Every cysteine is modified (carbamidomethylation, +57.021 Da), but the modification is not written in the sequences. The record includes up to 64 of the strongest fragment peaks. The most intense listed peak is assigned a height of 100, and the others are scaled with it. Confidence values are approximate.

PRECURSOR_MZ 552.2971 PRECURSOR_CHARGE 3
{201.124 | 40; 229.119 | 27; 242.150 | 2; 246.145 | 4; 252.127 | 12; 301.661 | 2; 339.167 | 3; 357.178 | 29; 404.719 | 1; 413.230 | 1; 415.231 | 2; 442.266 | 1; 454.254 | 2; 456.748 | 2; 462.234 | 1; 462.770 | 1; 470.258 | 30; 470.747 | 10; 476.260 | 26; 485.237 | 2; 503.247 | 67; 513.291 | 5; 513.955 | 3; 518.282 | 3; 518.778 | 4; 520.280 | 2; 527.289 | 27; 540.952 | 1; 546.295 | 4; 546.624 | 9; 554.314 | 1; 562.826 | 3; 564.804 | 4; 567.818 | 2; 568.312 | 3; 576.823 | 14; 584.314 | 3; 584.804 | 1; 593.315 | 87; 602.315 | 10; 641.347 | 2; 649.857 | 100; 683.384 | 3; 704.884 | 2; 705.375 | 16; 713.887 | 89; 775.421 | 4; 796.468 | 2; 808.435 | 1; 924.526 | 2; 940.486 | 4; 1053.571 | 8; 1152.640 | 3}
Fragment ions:
503.247 y5
252.127 y5++
602.315 y6 +V
301.661 y6++
564.804 y10++
593.315 y11++ +G
649.857 y12++ +L
713.887 y13++ +Q
476.260 y13+++
513.955 y14+++ +L
229.119 b2 +DL
357.178 b3 +Q
470.258 b4 +L
527.289 b5 +G
683.384 b6 +R
940.486 b8 +EQ
470.747 b8++
1053.571 b9 +L
1152.640 b10 +V
576.823 b10++
485.237 y5-H2O
413.230 y8-H2O++
584.804 y11-NH3++
641.347 y12-NH3++
704.884 y13-H2O++
705.375 y13-NH3++
339.167 b3-H2O
462.234 b8-NH3++
518.282 b9-H2O++
518.778 b9-NH3++
567.818 b10-H2O++
568.312 b10-NH3++
201.124 a2
442.266 a4
546.295 prec-H2O+++
546.624 prec-NH3+++
242.150 int. LQ
Candidate: DLQLGREQLVPGSDK
Assignment confidence: 0.99
Mods: none | Molecular formula: C70H119N21O25 | Calculated monoisotopic mass: 1653.8686 Da | Precursor mass error: +0.5 ppm | Explained intensity: 95% | Cleavages seen: 9 of 14 | Measured neutral mass: 1653.869 Da

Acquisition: The sample: run type: standard. Precursor fragmentation: HCD. Material: synthetic peptides.